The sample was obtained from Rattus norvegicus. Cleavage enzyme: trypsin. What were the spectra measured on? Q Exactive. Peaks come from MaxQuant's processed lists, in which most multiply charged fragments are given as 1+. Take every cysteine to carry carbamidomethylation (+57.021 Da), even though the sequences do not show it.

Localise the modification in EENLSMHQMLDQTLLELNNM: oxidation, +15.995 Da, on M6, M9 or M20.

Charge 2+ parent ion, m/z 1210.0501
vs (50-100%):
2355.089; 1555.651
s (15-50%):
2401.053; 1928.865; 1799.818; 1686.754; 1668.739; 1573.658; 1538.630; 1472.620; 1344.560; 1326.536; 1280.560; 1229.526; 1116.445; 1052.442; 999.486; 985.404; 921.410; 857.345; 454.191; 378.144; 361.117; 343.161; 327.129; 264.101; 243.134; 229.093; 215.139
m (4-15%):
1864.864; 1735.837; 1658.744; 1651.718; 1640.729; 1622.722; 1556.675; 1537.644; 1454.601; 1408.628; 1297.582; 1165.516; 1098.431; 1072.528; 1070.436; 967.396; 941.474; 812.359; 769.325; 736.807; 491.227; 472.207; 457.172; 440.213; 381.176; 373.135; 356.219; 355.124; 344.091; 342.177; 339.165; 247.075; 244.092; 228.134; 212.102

The modification is on M6: EENLSM[+15.9949]HQMLDQTLLELNNM. M6, not M9, is consistent with b7 at 857.345 and b8 at 985.404. For b10 at 1229.526, b11 at 1344.560 and b13 at 1573.658, M6 gives a match and placement on M20 gives none.

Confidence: very high, 98%
Peak identities:
* 1555.651 = b13-H2O
* 1344.560 = b11
* 1229.526 = b10
* 1573.658 = b13
* 1668.739 = b14-H2O
* 1472.620 = b12
* 243.134 = int(LE)
* 1116.445 = b9
* 985.404 = b8
* 264.101 = y2
* 361.117 = y3-NH3
* 857.345 = b7
* 215.139 = int(TL)
* 1326.536 = b11-H2O
* 229.093 = int(NN)
* 1686.754 = b14
* 1052.442 = b9-CH4SO
* 1799.818 = b15
* 1280.560 = b11-CH4SO
* 1928.865 = b16
* 921.410 = b8-CH4SO
* 378.144 = y3
* 1098.431 = b9-H2O
* 228.134 = int(NL)
* 355.124 = b3-H2O
* 967.396 = b8-H2O
* 356.219 = int(LLE)
* 373.135 = b3
* 1864.864 = b16-CH4SO
* 247.075 = y2-NH3
* 736.807 = b12 2+
* 1658.744 = a14
* 244.092 = int(EN)
* 342.177 = int(LNN)
* 1454.601 = b12-H2O
* 1735.837 = b15-CH4SO
* 491.227 = y4